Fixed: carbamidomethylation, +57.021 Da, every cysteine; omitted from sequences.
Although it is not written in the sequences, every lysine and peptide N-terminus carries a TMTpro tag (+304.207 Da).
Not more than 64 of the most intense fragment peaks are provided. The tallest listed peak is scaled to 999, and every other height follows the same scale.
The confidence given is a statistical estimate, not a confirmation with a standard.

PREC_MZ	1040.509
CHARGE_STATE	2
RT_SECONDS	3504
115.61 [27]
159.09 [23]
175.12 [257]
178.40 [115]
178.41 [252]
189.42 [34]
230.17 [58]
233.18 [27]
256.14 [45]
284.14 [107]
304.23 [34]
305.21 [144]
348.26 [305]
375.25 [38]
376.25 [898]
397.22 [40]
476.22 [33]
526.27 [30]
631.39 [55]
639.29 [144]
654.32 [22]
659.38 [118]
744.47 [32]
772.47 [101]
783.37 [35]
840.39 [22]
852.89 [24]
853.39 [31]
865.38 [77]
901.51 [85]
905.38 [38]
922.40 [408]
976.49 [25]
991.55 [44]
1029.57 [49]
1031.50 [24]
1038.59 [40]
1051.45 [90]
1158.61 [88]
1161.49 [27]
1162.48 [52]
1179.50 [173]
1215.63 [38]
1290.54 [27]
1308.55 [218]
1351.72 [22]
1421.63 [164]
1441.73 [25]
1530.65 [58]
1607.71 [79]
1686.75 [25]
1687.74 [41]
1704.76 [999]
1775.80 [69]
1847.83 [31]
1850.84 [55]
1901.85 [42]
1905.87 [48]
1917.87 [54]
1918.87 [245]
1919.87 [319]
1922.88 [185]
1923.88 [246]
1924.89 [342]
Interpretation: APWIEQEGPEYWDR (confident, 99%)
Monoisotopic mass: 2079.0022 Da; Bonds covered: 11 of 13; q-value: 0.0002; Protein: HLA class I histocompatibility antigen, B alpha chain (HLA-B, P01889); Protein positions: 73-86; Residues the ladder does not order: P9-E10, W12-D13
Assigned peaks: 1704.76 is y13, 376.25 is b1, 922.40 is y7, 348.26 is a1, 175.12 is y1, 1308.55 is y10, 1179.50 is y9, 1421.63 is y11, 305.21 is intact tag, 639.29 is y4, 659.38 is b3, 284.14 is int(PW), 772.47 is b4, 1051.45 is y8, 1158.61 is b7, 901.51 is b5, 1607.71 is y12, 865.38 is y6, 631.39 is a3, 1162.48 is y9-NH3, 1029.57 is b6, 256.14 is int(PW-CO), 1687.74 is y13-NH3, 397.22 is int(PWI), 1215.63 is b8, 905.38 is y7-NH3, 783.37 is int(PWIEQE), 476.22 is y3, 744.47 is a4, 853.39 is y13 2+ isotope, 526.27 is int(PWIE), 1161.49 is y9-H2O, 1290.54 is y10-H2O, 1441.73 is b10, 1686.75 is y13-H2O, 852.89 is y13 2+, 1031.50 is precursor-H2O 2+, 159.09 is W immonium, 654.32 is int(PWIEQ)

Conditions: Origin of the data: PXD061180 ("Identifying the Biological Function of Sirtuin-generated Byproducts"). organism=Homo sapiens. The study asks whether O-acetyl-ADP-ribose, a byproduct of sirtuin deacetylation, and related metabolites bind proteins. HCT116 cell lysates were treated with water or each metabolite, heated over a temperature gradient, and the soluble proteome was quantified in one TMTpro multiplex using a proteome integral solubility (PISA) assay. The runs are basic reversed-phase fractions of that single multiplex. Digestion enzyme: trypsin. Spectra were acquired by HCD fragmentation; the instrument was Orbitrap Fusion Lumos.